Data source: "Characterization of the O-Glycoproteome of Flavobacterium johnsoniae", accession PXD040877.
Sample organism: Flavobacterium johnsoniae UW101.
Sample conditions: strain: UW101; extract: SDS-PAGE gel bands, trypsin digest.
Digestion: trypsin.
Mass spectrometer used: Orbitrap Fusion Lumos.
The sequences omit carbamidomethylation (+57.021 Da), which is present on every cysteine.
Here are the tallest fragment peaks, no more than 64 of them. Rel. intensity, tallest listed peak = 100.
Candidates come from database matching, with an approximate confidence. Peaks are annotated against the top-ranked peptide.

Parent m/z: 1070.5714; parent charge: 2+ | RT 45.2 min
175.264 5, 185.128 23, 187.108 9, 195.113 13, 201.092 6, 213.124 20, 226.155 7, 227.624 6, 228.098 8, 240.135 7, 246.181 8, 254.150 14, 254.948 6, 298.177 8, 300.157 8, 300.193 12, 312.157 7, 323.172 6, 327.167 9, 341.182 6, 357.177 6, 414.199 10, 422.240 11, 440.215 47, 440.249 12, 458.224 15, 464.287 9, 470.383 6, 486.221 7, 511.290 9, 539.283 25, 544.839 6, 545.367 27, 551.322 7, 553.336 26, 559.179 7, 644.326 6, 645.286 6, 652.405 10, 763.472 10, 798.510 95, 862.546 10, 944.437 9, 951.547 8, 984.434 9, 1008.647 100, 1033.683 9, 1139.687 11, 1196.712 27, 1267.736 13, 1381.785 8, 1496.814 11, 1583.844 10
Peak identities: 246.181 [y2] | 545.367 [y5] | 798.510 [y8] | 1008.647 [y10] | 1139.687 [y11] | 1196.712 [y12] | 1267.736 [y13] | 1381.785 [y14] | 1496.814 [y15] | 1583.844 [y16] | 213.124 [b2] | 300.157 [b3] | 357.177 [b4] | 458.224 [b5] | 644.326 [b7] | 944.437 [b10] | 195.113 [b2-H2O] | 440.215 [b5-H2O] | 539.283 [b6-H2O] | 984.434 [b11-NH3] | 185.128 [a2] | 187.108 [int. VS] | 254.150 [int. PGV] | 300.193 [int. SVL] | 341.182 [int. PGVS] | 440.249 [int. PGVSV] | 464.287 [int. PLPGV] | 551.322 [int. PLPGVS] | 553.336 [int. PGVSVL]
Proposed peptide: (+42.01)-AVSGTVSDNAGMPLPGVSVLVK
Chance of being right: 90%
Next best: none
Mods: acetylation on the N-terminus
Mass error: +1.7 ppm
Share of listed intensity explained: 76%
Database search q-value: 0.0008
From protein: SusC-like TonB-dependent receptor (Fjoh_0403, A5FMY7)
Protein positions: 26-47
Protein's organism: Flavobacterium johnsoniae
Residues whose order the peaks leave open: A1-V2, P13-L14, P15-V17, S18-L20, V21-K22